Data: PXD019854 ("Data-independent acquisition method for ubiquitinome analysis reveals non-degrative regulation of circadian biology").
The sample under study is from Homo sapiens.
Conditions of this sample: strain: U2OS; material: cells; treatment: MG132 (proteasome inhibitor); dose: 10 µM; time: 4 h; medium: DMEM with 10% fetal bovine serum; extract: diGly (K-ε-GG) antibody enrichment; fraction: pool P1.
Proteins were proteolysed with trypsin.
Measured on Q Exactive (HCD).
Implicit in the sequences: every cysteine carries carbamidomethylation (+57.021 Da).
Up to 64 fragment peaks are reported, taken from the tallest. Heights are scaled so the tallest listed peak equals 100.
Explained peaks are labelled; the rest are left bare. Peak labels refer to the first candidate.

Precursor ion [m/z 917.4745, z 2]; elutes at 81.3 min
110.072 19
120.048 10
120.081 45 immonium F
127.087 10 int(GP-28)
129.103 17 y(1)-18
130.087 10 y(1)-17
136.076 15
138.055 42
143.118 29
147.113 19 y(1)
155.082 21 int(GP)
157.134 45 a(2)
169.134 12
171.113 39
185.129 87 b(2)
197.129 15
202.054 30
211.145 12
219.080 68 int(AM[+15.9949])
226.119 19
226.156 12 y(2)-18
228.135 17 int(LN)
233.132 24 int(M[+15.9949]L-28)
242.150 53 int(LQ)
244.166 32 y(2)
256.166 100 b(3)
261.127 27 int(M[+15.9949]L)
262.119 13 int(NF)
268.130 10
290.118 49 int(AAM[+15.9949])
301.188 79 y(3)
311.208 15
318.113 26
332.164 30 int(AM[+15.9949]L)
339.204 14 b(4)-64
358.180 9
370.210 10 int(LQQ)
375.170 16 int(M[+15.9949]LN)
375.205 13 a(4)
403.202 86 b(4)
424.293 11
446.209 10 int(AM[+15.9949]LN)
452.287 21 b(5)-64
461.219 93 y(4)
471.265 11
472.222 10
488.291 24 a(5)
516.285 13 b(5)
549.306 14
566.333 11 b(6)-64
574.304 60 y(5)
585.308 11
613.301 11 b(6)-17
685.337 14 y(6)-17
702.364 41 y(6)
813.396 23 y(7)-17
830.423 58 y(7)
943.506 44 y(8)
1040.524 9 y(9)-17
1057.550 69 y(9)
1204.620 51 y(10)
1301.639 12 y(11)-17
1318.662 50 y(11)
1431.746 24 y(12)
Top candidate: LAAM[+15.9949]LNFNLQQLCGPK
Probability correct: 99%
Modifications: oxidation on M4
Formula: C80H132N22O23S2
Monoisotopic mass: 1832.9277 Da
Error: +3.7 ppm
Explained intensity: 81%
Species: Homo sapiens
Precursor neutral mass: 1832.934 Da